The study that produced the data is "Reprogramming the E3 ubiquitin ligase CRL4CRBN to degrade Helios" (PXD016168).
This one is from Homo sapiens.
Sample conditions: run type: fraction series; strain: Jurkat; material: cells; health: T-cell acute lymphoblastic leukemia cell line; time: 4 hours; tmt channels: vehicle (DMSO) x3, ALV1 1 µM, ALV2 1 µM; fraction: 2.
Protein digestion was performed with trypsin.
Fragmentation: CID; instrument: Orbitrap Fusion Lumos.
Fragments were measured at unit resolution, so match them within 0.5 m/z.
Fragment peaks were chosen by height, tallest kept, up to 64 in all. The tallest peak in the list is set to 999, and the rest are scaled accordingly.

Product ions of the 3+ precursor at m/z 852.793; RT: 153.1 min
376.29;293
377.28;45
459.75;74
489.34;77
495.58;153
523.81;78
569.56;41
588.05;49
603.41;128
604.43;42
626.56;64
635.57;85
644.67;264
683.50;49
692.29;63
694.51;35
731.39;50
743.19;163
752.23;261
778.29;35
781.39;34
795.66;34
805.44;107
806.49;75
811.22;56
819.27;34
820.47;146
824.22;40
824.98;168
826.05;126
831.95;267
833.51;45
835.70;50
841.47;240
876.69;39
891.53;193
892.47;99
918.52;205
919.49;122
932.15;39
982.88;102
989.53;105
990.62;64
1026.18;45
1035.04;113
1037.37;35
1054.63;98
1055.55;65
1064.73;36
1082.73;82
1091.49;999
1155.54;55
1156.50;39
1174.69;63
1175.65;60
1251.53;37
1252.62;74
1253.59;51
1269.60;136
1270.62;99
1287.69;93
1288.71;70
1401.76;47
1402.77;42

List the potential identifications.
[TMT6plex]-M[Oxidation]DSLLIAGQINTYC[Carbamidomethyl]QNIK[TMT6plex]
Estimated confidence: very strong, 99%

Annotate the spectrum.
376.29 [y1], 489.34 [y2], 603.41 [y3], 731.39 [y4], 891.53 [y5], 1054.63 [y6], 1155.54 [y7], 1269.60 [y8], 876.69 [y13++], 805.44 [b5], 918.52 [b6], 1174.69 [b9], 588.05 [b9++], 1287.69 [b10], 644.67 [b10++], 1401.76 [b11], 752.23 [b12++], 833.51 [b13++], 1091.49 [b17++], 1252.62 [y8-NH3], 743.19 [b12-H2O++], 635.57 [y8++ or b10-H2O++], 989.53 [b7 or y15++], 604.43 [y3 isotope], 892.47 [y5 isotope], 919.49 [b6 isotope], 1055.55 [y6 isotope], 1156.50 [y7 isotope], 1253.59 [y8-NH3 isotope], 1270.62 [y8 isotope], 1288.71 [b10 isotope], 1402.77 [b11 isotope]

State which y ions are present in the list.
y1, y2, y3, y4, y5, y6, y7, y8 and y13.

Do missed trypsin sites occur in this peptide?
Zero.

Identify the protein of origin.
Eukaryotic translation initiation factor 3 subunit H (EIF3H, O15372), residues 314 to 331.